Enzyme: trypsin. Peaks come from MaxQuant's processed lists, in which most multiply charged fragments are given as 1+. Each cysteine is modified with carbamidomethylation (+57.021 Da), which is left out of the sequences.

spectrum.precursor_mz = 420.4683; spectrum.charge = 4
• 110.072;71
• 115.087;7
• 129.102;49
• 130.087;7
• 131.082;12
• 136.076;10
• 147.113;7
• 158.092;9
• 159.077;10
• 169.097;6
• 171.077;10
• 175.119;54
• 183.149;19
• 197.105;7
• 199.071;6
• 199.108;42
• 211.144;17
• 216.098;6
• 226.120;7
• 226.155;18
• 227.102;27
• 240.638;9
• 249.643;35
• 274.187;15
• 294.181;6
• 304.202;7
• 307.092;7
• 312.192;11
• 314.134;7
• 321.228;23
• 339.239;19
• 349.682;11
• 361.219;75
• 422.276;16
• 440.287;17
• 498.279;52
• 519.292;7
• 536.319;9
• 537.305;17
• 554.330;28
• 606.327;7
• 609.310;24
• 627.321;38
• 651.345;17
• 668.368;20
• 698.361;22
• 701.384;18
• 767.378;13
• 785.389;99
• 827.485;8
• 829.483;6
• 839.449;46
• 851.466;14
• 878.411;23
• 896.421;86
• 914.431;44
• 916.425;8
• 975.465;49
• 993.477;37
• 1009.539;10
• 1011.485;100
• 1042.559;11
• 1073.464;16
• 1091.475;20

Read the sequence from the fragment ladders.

Since the precursor at m/z 420.4683 has charge 4+, its neutral mass is 1677.844 Da.

y ions read from the C-terminal end; the starting point is water plus a proton (19.018):
y1 175.119: +156.101 = R
y2 274.187: +99.068 = V
y3 361.219: +87.032 = S
y4 498.279: +137.060 = H
y5 627.321: +129.042 = E
y6 698.361: +71.040 = A
y7 785.389: +87.028 = S
y8 914.431: +129.042 = E
y9 1011.485: +97.054 = P
From the last y ion to the whole peptide (MH+): 667.37 = an unresolved gap

b series from the N-terminal end, starting value H+ (1.007):
b2 226.155: +225.148 = perhaps K + P (order unknown)
b3 339.239: +113.084 = L/I
b4 440.287: +101.048 = T
b5 554.330: +114.043 = N
b6 668.368: +114.038 = N

Putting the steps together: <225.148>LTNNPESAEHSVR. This is not a full sequence. Read L as L or I.

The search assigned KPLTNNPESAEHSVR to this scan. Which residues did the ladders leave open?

- KP: calculated 225.148, observed 225.148
Its calculated mass is 1677.843 Da, and the precursor gives 1677.844.

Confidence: 0.99
Fragment annotation: y_1 175.119, y_2 274.187, y_3 361.219, y_4 498.279, y_4^2+ 249.643, y_5 627.321, y_6 698.361, y_6^2+ 349.682, y_7 785.389, y_8 914.431, y_9 1011.485, b_2 226.155, b_3 339.239, b_4 440.287, b_5 554.330, b_6 668.368, y_1-NH3 158.092, y_4-H2O^2+ 240.638, y_5-H2O 609.310, y_7-H2O 767.378, y_8-H2O 896.421, y_9-H2O 993.477, b_3-H2O 321.228, b_4-H2O 422.276, b_5-H2O 536.319, b_5-NH3 537.305, b_6-NH3 651.345, int SA-CO 131.082, int SA 159.077, int PL-CO 183.149, int PE-CO 199.108, int PL 211.144, int TN 216.098, int PE 227.102, int PLT-H2O 294.181, int PLT 312.192, int PES 314.134, H immonium 110.072